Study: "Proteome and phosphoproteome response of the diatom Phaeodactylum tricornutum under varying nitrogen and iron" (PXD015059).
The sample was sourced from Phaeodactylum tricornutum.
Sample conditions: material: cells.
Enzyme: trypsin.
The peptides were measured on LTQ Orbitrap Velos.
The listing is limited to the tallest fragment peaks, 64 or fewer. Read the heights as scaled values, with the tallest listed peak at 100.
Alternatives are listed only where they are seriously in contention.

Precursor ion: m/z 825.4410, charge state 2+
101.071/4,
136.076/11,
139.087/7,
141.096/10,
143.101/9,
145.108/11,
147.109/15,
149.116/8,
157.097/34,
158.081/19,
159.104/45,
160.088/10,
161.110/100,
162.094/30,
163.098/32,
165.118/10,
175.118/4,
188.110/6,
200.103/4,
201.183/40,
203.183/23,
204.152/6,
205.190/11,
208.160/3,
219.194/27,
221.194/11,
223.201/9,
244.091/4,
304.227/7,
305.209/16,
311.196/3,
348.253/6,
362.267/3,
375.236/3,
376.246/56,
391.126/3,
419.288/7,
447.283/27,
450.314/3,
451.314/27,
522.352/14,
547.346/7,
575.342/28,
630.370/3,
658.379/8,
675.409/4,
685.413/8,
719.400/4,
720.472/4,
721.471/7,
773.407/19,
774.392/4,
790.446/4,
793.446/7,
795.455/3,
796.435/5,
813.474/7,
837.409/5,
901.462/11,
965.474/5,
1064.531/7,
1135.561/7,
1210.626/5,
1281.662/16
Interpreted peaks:
ion	m/z
b1+	376.246
b3+	575.342
b2+	447.283
y1+	451.314
b5-CH4SO+	773.407
whole tag	305.209
y2+	522.352
b6-CH4SO+	901.462
Imm-Y	136.076
b4-CH4SO+	658.379
y3+	685.413
a3+	547.346
b8-CH4SO+	1135.561
y4+	813.474
b7-CH4SO+	1064.531
a2+	419.288
a1+	348.253
y4-NH3+	796.435
b5+	837.409
b6+	965.474
y8-CH4SO+	1210.626
Imm-Q	101.071
int(QM[Oxidation]D)	391.126
Ranked matches: {"[iTRAQ8plex]-AAQM[Oxidation]DQYAK[iTRAQ8plex]": "99%"}
From protein: Transaldolase (PTTT1_LOCUS7229, A0A8J9TEZ1)
Species: Phaeodactylum tricornutum
Measured neutral mass: 1648.867 Da
Residues the ladder does not order: M4-D5